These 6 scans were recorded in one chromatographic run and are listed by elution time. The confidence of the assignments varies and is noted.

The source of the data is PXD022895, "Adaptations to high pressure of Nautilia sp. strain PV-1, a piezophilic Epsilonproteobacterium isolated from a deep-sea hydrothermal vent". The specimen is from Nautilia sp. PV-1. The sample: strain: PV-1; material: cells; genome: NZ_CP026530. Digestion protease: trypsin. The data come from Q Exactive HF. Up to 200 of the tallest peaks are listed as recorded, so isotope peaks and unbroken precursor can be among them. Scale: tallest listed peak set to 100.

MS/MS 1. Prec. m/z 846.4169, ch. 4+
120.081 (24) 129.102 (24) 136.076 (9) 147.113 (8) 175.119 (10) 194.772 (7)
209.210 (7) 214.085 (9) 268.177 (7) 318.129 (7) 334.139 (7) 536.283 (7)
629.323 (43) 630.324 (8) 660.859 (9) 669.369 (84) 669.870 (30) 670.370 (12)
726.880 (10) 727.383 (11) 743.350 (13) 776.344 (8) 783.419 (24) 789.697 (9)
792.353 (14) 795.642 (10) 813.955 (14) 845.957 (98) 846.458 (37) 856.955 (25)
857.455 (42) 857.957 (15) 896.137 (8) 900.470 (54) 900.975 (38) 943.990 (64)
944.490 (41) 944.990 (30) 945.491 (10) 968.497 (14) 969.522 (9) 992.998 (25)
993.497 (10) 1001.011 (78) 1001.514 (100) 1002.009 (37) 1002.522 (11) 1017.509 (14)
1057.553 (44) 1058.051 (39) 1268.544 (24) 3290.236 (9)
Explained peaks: 175.119: y1; 536.283: y4; 669.369: y11 2+; 726.880: y12 2+; 783.419: y13 2+; 856.955: y14 2+; 900.470: y15 2+; 943.990: y16 2+; 1001.011: y17 2+; 1057.553: y18 2+; 334.139: b3; 1268.544: b12; 660.859: y11-NH3 2+; 318.129: int(TDT); 120.081: imm. F; 136.076: imm. Y; 669.870: y11 2+ isotope; 670.370: y11 2+ 2nd isotope; 727.383: y12 2+ isotope; 857.455: y14 2+ isotope; 857.957: y14 2+ 2nd isotope; 900.975: y15 2+ isotope; 944.490: y16 2+ isotope; 944.990: y16 2+ 2nd isotope; 945.491: y16 2+ 3rd isotope; 1001.514: y17 2+ isotope; 1002.009: y17 2+ 2nd isotope; 1058.051: y18 2+ isotope
Peptide matches:
  GEFM(+15.99)TDTKGEGVLNSSFLDFRPATTKPYTR as its M+1 isotope (confidence 90%)
Bond coverage: 11 of 29 | Observed mass: 3381.638 Da (M+1 peak)

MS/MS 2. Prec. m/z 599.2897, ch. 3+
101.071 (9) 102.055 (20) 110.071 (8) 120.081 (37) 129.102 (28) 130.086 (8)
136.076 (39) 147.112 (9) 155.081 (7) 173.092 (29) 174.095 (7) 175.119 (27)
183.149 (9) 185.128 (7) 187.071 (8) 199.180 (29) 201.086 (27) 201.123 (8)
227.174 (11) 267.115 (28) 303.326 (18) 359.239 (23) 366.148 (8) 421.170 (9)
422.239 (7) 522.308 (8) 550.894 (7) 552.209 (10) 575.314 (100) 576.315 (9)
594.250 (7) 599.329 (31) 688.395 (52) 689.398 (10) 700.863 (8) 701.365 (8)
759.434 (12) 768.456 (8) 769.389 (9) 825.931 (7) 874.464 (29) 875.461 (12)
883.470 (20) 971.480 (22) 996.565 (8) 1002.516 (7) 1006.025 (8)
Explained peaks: 175.119: y1; 575.314: y5; 688.395: y6; 759.434: y7; 874.464: y8; 1002.516: y9; 366.148: b3; 552.209: b5; 267.115: a2; 185.128: int(AI); 187.071: int(AD); 201.123: int(IS); 421.170: int(YAAD); 101.071: imm. Q; 102.055: imm. E; 136.076: imm. Y; 576.315: y5 isotope; 689.398: y6 isotope; 875.461: y8 isotope
Peptide matches:
  MYAADIEQDAISE(+14.02)AVR (confidence 35%)
Observed mass: 1794.847 Da

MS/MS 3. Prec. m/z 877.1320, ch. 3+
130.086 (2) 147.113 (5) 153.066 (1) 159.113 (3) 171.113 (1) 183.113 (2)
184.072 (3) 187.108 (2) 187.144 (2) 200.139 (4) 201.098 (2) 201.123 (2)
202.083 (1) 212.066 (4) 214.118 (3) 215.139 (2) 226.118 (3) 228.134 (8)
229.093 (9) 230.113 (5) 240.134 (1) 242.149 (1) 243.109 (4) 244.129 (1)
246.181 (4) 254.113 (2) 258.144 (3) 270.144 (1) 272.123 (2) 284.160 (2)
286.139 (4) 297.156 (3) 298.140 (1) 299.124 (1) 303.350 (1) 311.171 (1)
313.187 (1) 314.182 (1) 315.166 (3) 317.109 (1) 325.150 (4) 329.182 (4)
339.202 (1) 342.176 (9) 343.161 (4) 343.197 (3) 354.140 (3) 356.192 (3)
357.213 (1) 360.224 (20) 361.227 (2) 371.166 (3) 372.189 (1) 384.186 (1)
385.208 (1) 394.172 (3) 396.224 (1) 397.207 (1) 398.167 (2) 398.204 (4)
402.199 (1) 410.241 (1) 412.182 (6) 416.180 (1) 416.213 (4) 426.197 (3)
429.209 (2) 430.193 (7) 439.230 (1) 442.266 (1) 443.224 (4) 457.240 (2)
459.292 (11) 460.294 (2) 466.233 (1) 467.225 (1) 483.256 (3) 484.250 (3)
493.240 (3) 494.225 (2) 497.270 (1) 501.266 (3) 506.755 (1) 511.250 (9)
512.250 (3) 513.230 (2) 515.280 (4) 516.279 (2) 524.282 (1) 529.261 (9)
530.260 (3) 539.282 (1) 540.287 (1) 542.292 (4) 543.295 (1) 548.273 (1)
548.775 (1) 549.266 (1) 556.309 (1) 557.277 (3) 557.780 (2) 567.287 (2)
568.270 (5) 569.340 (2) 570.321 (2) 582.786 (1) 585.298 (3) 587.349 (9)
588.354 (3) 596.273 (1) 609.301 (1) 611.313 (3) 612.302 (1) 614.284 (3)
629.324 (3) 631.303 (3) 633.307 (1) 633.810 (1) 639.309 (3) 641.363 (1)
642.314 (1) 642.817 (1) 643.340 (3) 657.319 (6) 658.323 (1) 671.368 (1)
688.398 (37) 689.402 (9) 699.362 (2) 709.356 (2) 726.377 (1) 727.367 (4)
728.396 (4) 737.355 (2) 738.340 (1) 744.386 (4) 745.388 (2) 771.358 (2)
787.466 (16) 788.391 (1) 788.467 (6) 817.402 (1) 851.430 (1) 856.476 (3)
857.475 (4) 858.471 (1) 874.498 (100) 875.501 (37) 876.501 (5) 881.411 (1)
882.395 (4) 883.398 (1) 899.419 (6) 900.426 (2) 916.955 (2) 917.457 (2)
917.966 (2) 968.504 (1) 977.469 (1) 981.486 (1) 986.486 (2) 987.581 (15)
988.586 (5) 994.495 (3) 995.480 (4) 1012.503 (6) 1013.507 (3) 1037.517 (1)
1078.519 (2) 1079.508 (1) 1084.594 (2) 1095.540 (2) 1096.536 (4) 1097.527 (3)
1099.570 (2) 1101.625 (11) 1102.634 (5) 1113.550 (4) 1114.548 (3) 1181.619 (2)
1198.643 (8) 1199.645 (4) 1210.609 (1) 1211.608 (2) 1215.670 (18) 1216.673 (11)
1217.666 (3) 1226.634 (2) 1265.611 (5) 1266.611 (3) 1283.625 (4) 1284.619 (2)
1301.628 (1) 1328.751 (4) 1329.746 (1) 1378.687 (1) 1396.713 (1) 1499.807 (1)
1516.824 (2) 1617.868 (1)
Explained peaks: 147.113: y1; 246.181: y2; 360.224: y3; 459.292: y4; 587.349: y5; 688.398: y6; 787.466: y7; 874.498: y8; 987.581: y9; 1101.625: y10; 1215.670: y11; 1328.751: y12; 1516.824: y14; 286.139: b3; 343.161: b4; 430.193: b5; 529.261: b6; 657.319: b7; 771.358: b8; 899.419: b9; 1012.503: b10; 130.086: y1-NH3; 343.197: y3-NH3; 442.266: y4-NH3; 570.321: y5-NH3; 671.368: y6-NH3; 857.475: y8-NH3; 1084.594: y10-NH3; 1198.643: y11-NH3; 1499.807: y14-NH3; 325.150: b4-H2O; 412.182: b5-H2O; 511.250: b6-H2O; 639.309: b7-H2O; 881.411: b9-H2O; 882.395: b9-NH3; 994.495: b10-H2O; 995.480: b10-NH3; 258.144: a3; 315.166: a4; 402.199: a5; 501.266: a6; 629.324: a7; 159.113: int(SV-CO); 171.113: int(IG); 183.113: int(IS-H2O); 187.108: int(SV); 187.144: int(TI-CO); 200.139: int(VQ-CO); 201.098: int(NN-CO); 201.123: int(IS); 214.118: int(VN); 215.139: int(TI); 226.118: int(GSV-H2O); 228.134: int(VQ); 229.093: int(NN); 230.113: int(TQ); 242.149: int(QL); 243.109: int(QN); 244.129: int(GSV); 311.171: int(TIN-H2O); 313.187: int(VNV); 329.182: int(TIN); 342.176: int(VQN); 356.192: int(NQL); 357.213: int(IGSV); 371.166: int(QNQ); 372.189: int(GSVQ); 416.213: int(STIN); 429.209: int(SVQN); 443.224: int(TINN); 484.250: int(QNQL); 361.227: y3 isotope; 460.294: y4 isotope; 512.250: b6-H2O isotope; 530.260: b6 isotope; 588.354: y5 isotope; 658.323: b7 isotope; 689.402: y6 isotope; 788.467: y7 isotope; 875.501: y8 isotope; 876.501: y8 2nd isotope; 883.398: b9-NH3 isotope; 900.426: b9 isotope; 988.586: y9 isotope; 1013.507: b10 isotope; 1102.634: y10 isotope; 1199.645: y11-NH3 isotope; 1216.673: y11 isotope; 1217.666: y11 2nd isotope; 1329.746: y12 isotope
Peptide matches:
  GDIGSVQNQLVSTINNISVTQVNVK as its M+2 isotope (confidence 85%)
Bond coverage: 21 of 24 | Observed mass: 2628.374 Da (M+2 peak)

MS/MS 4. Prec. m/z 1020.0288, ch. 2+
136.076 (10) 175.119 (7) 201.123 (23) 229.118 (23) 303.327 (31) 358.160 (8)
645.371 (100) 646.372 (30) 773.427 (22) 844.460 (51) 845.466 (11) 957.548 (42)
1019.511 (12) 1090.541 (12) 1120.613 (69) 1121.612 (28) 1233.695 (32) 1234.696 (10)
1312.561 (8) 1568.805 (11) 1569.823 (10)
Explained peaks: 175.119: y1; 645.371: y5; 773.427: y6; 844.460: y7; 957.548: y8; 1120.613: y9; 1233.695: y10; 1568.805: y13; 229.118: b2; 201.123: a2; 358.160: int(IEN(+0.98)); 136.076: imm. Y; 646.372: y5 isotope; 845.466: y7 isotope; 1121.612: y9 isotope; 1234.696: y10 isotope
Peptide matches:
  EVIEN(+0.98)GYLYIAQPPLYR (confidence 90%)
Bond coverage: 9 of 16 | Observed mass: 2038.043 Da

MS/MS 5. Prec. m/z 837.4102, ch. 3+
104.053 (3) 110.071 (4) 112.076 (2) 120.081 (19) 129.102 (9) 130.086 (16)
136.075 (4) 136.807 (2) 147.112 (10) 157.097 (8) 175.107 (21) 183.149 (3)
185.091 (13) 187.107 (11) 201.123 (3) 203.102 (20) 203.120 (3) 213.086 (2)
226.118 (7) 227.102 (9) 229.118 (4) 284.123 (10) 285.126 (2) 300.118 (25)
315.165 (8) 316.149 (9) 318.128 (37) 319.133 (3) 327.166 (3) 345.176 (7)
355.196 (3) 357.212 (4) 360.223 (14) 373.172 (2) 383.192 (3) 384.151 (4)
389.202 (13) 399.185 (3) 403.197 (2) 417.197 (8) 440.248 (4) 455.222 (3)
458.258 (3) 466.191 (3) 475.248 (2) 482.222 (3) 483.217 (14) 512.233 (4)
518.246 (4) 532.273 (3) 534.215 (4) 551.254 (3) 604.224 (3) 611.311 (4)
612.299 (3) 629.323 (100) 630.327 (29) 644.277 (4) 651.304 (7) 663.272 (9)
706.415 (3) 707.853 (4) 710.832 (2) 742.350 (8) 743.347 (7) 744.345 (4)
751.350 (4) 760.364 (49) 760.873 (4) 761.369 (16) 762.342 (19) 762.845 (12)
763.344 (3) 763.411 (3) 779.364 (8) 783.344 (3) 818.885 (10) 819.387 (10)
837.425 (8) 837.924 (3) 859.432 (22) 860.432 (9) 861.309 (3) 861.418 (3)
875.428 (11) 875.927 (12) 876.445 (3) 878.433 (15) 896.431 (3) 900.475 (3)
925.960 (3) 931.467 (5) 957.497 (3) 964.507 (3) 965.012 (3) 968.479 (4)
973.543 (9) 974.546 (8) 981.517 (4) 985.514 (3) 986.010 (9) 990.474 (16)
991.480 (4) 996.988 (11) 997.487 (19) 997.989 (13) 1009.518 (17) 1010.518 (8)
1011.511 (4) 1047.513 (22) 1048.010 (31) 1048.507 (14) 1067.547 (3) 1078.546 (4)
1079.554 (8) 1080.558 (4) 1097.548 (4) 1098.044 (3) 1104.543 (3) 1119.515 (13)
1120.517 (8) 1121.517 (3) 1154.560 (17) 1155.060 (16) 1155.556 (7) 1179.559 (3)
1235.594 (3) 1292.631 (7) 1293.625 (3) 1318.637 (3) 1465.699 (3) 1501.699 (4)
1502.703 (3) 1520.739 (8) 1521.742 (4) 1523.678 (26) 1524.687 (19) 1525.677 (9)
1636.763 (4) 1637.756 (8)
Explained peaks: 147.112: y1; 360.223: y3; 475.248: y4; 532.273: y5; 629.323: y6; 315.165: y6 2+; 760.364: y7; 859.432: y8; 990.474: y9; 1119.515: y10; 1523.678: y14; 762.342: y14 2+; 1636.763: y15; 818.885: y15 2+; 875.428: y16 2+; 968.479: y18 2+; 996.988: y19 2+; 1047.513: y20 2+; 1154.560: y22 2+; 203.102: b2; 318.128: b3; 417.197: b4; 518.246: b5; 1292.631: b13; 1520.739: b15; 129.102: y1-H2O; 130.086: y1-NH3; 611.311: y6-H2O; 612.299: y6-NH3; 742.350: y7-H2O; 551.254: y10-H2O 2+; 185.091: b2-H2O; 300.118: b3-H2O; 399.185: b4-H2O; 175.107: a2; 389.202: a4; 157.097: int(GV); 187.107: int(SV); 201.123: int(VT); 229.118: int(VE); 316.149: int(TDV); 345.176: int(VTGS); 357.212: int(GSVI); 373.172: int(DVTG); 384.151: int(PGDN); 483.217: int(PGDNV); 534.215: int(PE(+21.98)GVE); 104.053: imm. M; 319.133: b3 isotope; 630.327: y6 isotope; 761.369: y7 isotope; 762.845: y14 2+ isotope; 763.344: y14 2+ 2nd isotope; 819.387: y15 2+ isotope; 860.432: y8 isotope; 875.927: y16 2+ isotope; 991.480: y9 isotope; 997.487: y19 2+ isotope; 997.989: y19 2+ 2nd isotope; 1048.010: y20 2+ isotope; 1048.507: y20 2+ 2nd isotope; 1120.517: y10 isotope; 1121.517: y10 2nd isotope; 1155.060: y22 2+ isotope; 1155.556: y22 2+ 2nd isotope; 1293.625: b13 isotope; 1521.742: b15 isotope; 1524.687: y14 isotope; 1525.677: y14 2nd isotope; 1637.756: y15 isotope
Peptide matches:
  TTDVTGSVILPEGVEMVMPGDNVK with a sodium ion in place of a proton (+21.982 Da); the site is not settled (confidence 90%)
Observed mass: 2509.209 Da

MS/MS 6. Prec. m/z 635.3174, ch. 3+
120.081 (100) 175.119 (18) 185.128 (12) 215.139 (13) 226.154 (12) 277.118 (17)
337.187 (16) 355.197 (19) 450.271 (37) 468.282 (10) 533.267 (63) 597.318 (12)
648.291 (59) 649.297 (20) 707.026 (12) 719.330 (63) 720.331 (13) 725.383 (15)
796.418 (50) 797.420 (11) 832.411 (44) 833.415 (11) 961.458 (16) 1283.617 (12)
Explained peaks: 175.119: y1; 533.267: y5; 648.291: y6; 719.330: y7; 832.411: y8; 961.458: y9; 355.197: b3; 468.282: b4; 597.318: b5; 725.383: b6; 796.418: b7; 337.187: b3-H2O; 450.271: b4-H2O; 226.154: a2; 185.128: int(LA); 215.139: int(LT); 277.118: int(FE); 120.081: imm. F; 649.297: y6 isotope; 720.331: y7 isotope; 797.420: b7 isotope; 833.415: y8 isotope
Peptide matches:
  (+26.02)-NLTIEQAFELADASAER (confidence 90%)
Bond coverage: 11 of 16 | Observed mass: 1902.930 Da